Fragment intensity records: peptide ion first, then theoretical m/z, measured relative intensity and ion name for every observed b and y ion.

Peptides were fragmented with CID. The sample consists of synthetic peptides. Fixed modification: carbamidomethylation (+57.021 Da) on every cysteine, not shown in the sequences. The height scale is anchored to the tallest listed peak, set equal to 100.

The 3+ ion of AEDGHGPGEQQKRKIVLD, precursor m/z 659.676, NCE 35
201.087(3) "b2"
247.129(8) "y2"
316.114(3) "b3"
436.290(3) "y7++"
489.699(10) "b10++"
500.319(5) "y8++"
510.194(38) "b5"
553.729(3) "b11++"
564.348(25) "y9++"
567.216(20) "b6"
587.376(38) "y5"
628.870(8) "y10++"
705.907(68) "y12++"
734.418(100) "y13++"
743.477(8) "y6"
759.874(12) "b14++"
802.947(43) "y14++"
816.416(28) "b15++"
831.458(53) "y15++"
850.333(18) "b9"
865.950(30) "b16++"
871.572(5) "y7"
888.971(55) "y16++"
922.492(5) "b17++"
953.492(3) "y17++"
978.391(3) "b10"

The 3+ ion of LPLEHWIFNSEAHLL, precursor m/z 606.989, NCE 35
211.144(4) "b2"
245.186(6) "y2"
295.668(4) "b5++"
324.228(4) "b3"
335.182(4) "y6++"
382.245(2) "y3"
388.708(40) "b6++"
392.203(9) "y7++"
445.250(68) "b7++"
453.271(34) "b4"
465.738(32) "y8++"
518.784(59) "b8++"
522.280(6) "y9++"
575.806(38) "b9++"
582.325(30) "y5"
590.330(40) "b5"
615.319(4) "y10++"
669.357(43) "y6"
683.843(15) "b11++"
719.362(8) "b12++"
748.370(21) "y12++"
776.409(32) "b6"
783.400(75) "y7"
787.891(60) "b13++"
804.912(89) "y13++"
844.433(9) "b14++"
853.438(100) "y14++"
889.493(43) "b7"
930.468(92) "y8"
1036.562(11) "b8"
1043.552(4) "y9"
1150.604(2) "b9"
1229.631(4) "y10"

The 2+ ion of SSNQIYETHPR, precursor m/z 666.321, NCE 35
272.172(24) "y2"
289.114(1) "b3"
409.231(16) "y3"
417.173(12) "b4"
510.278(23) "y4"
522.267(3) "y8++"
530.257(11) "b5"
579.289(19) "y9++"
622.805(4) "y10++"
639.321(27) "y5"
693.320(3) "b6"
802.384(100) "y6"
822.363(3) "b7"
915.468(32) "y7"
923.411(3) "b8"
1043.527(11) "y8"
1060.469(21) "b9"
1157.570(2) "y9"

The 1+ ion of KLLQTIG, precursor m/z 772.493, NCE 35
242.186(3) "b2"
290.171(1) "y3"
355.270(5) "b3"
418.230(4) "y4"
483.329(7) "b4"
531.314(4) "y5"
584.377(14) "b5"
644.398(3) "y6"
697.461(100) "b6"

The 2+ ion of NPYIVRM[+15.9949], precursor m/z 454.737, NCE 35
166.053(7) "y1"
212.103(13) "b2"
322.154(27) "y2"
349.189(37) "y5++"
372.214(6) "b6++"
375.166(25) "b3"
397.715(100) "y6++"
421.223(91) "y3"
488.250(15) "b4"
534.307(50) "y4"
587.319(5) "b5"
697.370(36) "y5"
743.420(13) "b6"
794.423(5) "y6"

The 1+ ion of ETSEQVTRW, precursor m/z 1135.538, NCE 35
447.172(2) "b4"
462.246(4) "y3"
561.314(4) "y4"
575.231(4) "b5"
674.299(4) "b6"
689.373(65) "y5"
775.347(2) "b7"
818.416(6) "y6"
905.448(17) "y7"
931.448(95) "b8"
1006.495(100) "y8"

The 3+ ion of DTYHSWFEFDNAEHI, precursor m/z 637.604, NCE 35
217.082(3) "b2"
235.124(1) "y4++"
269.161(9) "y2"
292.145(2) "y5++"
349.659(4) "y6++"
380.145(6) "b3"
395.661(4) "b6++"
398.203(15) "y3"
423.193(38) "y7++"
469.241(47) "y4"
487.714(13) "y8++"
517.204(5) "b4"
533.717(100) "b8++"
561.249(28) "y9++"
583.283(33) "y5"
604.236(5) "b5"
607.251(71) "b9++"
654.288(1) "y10++"
664.765(13) "b10++"
698.310(66) "y6"
721.786(9) "b11++"
757.305(36) "b12++"
766.334(3) "y12++"
790.315(21) "b6"
821.826(10) "b13++"
845.379(54) "y7"
847.865(15) "y13++"
890.355(22) "b14++"
898.389(2) "y14++"
937.384(24) "b7"
974.421(16) "y8"
1066.427(37) "b8"
1121.490(2) "y9"
1213.495(2) "b9"

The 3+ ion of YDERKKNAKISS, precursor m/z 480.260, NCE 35
193.082(16) "y2"
279.098(52) "b2"
346.672(12) "b5++"
374.222(32) "y7++"
408.140(12) "b3"
410.719(88) "b6++"
434.261(12) "y4"
438.269(8) "y8++"
467.741(12) "b7++"
503.259(8) "b8++"
505.298(12) "y5"
516.320(60) "y9++"
564.241(8) "b4"
567.307(40) "b9++"
580.841(100) "y10++"
619.341(32) "y6"
623.849(68) "b10++"
638.354(96) "y11++"
667.365(64) "b11++"
692.336(32) "b5"

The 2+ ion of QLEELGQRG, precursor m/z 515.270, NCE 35
232.140(9) "y2"
242.150(9) "b2"
360.199(10) "y3"
371.193(5) "b3"
394.698(3) "y7++"
417.220(100) "y4"
451.241(2) "y8++"
477.754(20) "b8++"
500.235(6) "b4"
530.305(33) "y5"
613.319(6) "b5"
659.347(21) "y6"
670.341(2) "b6"
788.390(36) "y7"
798.399(1) "b7"

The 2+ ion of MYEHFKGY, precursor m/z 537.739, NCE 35
182.081(22) "y1"
239.103(34) "y2"
257.637(2) "y4++"
281.110(2) "b4++"
295.111(42) "b2"
326.166(9) "y5++"
354.644(2) "b5++"
367.198(31) "y3"
390.687(22) "y6++"
418.692(13) "b6++"
424.154(29) "b3"
447.202(79) "b7++"
472.219(67) "y7++"
514.266(82) "y4"
561.213(29) "b4"
651.325(97) "y5"
708.281(38) "b5"
780.367(100) "y6"
836.376(46) "b6"
893.397(21) "b7"
943.431(34) "y7"

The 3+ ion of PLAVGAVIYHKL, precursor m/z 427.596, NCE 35
132.102(2) "y1"
199.132(3) "y3++"
211.144(10) "b2"
260.197(7) "y2"
280.663(9) "y4++"
282.181(6) "b3"
337.205(24) "y5++"
381.250(7) "b4"
386.739(10) "y6++"
397.256(21) "y3"
438.271(3) "b5"
450.769(12) "y8++"
500.303(12) "y9++"
509.308(27) "b6"
511.295(8) "b10++"
535.821(100) "y10++"
560.319(35) "y4"
575.343(17) "b11++"
592.364(32) "y11++"
608.377(32) "b7"
673.403(21) "y5"
721.461(5) "b8"
772.472(3) "y6"
900.530(3) "y8"

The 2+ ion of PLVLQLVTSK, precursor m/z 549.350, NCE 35
211.144(38) "b2"
234.145(5) "y2"
310.213(28) "b3"
335.193(26) "y3"
423.297(11) "b4"
434.261(15) "y4"
444.282(2) "y8++"
664.439(14) "b6"
675.404(33) "y6"
763.508(16) "b7"
788.488(69) "y7"
864.555(4) "b8"
887.556(100) "y8"
951.587(2) "b9"
1000.640(12) "y9"